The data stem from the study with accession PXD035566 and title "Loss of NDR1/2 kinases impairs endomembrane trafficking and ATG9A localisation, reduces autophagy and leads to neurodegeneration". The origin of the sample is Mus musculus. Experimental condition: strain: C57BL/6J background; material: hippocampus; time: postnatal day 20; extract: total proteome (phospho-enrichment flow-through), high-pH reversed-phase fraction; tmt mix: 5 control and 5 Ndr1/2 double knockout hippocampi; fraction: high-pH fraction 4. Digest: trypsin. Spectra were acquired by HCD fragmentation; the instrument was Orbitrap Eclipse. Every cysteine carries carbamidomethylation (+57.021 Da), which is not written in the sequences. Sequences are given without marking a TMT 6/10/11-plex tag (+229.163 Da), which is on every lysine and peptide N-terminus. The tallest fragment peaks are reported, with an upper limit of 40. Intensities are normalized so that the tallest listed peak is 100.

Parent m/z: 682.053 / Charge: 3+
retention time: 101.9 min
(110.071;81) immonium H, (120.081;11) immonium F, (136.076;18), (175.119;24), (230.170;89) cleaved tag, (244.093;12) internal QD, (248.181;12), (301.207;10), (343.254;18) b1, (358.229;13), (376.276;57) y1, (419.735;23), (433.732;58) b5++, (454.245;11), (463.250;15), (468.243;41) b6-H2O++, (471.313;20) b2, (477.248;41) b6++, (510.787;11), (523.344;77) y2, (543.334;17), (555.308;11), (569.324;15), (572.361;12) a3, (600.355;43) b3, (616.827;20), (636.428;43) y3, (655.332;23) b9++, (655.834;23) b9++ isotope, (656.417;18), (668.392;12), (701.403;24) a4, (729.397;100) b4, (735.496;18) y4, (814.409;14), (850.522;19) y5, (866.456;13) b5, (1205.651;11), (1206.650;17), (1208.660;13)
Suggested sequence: LQEEHSLQDVIFK (confident, 99%)
PTMs: only the fixed ones; Monoisotopic mass: 2043.1406 Da; Backbone bonds with an ion: 11 of 12; Organism: Mus musculus; Order not shown by the fragments: L7-Q8